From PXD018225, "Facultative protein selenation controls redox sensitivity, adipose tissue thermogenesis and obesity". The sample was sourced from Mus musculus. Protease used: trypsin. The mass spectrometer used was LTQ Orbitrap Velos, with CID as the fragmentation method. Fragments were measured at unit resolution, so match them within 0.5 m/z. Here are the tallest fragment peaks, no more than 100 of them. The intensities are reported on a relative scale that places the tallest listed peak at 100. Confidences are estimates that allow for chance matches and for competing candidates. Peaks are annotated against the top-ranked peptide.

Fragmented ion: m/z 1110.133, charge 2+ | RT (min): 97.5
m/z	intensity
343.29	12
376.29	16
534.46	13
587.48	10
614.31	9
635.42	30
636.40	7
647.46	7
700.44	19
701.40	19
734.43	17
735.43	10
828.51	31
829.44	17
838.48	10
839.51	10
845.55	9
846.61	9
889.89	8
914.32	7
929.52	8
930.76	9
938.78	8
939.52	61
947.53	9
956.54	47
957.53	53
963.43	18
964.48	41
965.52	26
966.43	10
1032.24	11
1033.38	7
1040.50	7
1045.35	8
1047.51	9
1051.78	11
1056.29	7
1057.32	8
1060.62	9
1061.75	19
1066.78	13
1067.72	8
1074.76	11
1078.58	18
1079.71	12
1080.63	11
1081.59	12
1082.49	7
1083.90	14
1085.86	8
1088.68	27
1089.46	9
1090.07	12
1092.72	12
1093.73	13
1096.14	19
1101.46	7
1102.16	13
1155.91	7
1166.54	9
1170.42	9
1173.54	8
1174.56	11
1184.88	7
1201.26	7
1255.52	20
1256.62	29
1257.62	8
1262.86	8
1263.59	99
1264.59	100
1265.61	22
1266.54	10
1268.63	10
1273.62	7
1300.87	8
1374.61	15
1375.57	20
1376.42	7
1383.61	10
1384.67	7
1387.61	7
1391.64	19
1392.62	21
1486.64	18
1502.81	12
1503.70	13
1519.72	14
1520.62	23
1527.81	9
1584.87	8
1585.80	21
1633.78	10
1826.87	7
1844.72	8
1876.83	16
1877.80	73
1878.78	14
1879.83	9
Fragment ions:
343.29 b(1)
376.29 y(1)
635.42 y(4)
636.40 y(4)+i
700.44 b(4)
734.43 y(5)
735.43 y(5)+i
828.51 b(5)
829.44 b(5)+i
939.52 b(6)-17
947.53 y(7)-17
956.54 b(6)
964.48 y(7)
965.52 y(7)+i
1166.54 y(9)
1255.52 b(9)
1263.59 y(10)
1374.61 y(11)-17
1391.64 y(11)
1519.72 y(12)
1584.87 b(12)
1826.87 b(15)-17
1876.83 y(15)
Putative IDs:
* [TMT6plex]-LPFLQQPSDMVVTSAK[TMT6plex] | very strong, 99%
Modifications: a TMT 6/10/11-plex tag on the N-terminus and a TMT 6/10/11-plex tag on K16; Chemical formula: C95[13C]8H169N21[15N]2O28S; Explained intensity: 34%; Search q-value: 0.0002; Order not fixed by the main ion series: P2-L4, S8-D9, M10-V11, T13-A15